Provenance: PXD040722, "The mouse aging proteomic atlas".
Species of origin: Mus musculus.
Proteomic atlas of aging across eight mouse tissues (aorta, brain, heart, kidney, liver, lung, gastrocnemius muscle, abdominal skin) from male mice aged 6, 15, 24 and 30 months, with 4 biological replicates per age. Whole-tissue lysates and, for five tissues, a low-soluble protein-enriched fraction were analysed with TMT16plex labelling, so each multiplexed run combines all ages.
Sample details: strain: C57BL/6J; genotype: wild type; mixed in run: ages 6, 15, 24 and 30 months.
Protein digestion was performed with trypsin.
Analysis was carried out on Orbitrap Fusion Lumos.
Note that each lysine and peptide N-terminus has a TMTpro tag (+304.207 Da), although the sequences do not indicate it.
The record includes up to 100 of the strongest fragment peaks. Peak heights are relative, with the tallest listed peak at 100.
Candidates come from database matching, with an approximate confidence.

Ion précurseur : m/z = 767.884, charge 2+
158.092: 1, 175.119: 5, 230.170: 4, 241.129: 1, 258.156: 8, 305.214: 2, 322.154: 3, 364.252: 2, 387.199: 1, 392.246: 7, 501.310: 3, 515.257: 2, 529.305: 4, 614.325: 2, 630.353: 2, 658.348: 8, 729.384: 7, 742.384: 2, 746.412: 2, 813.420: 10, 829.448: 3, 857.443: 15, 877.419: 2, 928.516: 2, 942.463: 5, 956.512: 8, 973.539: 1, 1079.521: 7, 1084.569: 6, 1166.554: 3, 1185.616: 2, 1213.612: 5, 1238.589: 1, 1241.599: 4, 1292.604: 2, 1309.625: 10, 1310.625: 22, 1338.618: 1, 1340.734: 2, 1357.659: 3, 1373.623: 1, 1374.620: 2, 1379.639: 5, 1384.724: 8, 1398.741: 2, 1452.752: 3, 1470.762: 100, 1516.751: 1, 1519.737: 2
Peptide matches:
* SHEAQVQEM[Oxidation]R - near certain, 99%
Modifications: oxidation on M9; Protein: Myosin-11 (Myh11, O08638); Observed mass: 1533.753 Da; Order not fixed by the main ion series: none
Peak identities:
m/z 175.119: y1+
m/z 322.154: y2+
m/z 877.419: y7+
m/z 392.246: b1+
m/z 529.305: b2+
m/z 658.348: b3+
m/z 729.384: b4+
m/z 857.443: b5+
m/z 956.512: b6+
m/z 1084.569: b7+
m/z 1213.612: b8+
m/z 158.092: y1-NH3+
m/z 258.156: y2-CH4SO+
m/z 387.199: y3-CH4SO+
m/z 515.257: y4-CH4SO+
m/z 614.325: y5-CH4SO+
m/z 742.384: y6-CH4SO+
m/z 813.420: y7-CH4SO+
m/z 942.463: y8-CH4SO+
m/z 1079.521: y9-CH4SO+
m/z 364.252: a1+
m/z 501.310: a2+
m/z 630.353: a3+
m/z 829.448: a5+
m/z 928.516: a6+
m/z 1185.616: a8+
m/z 305.214: intact tag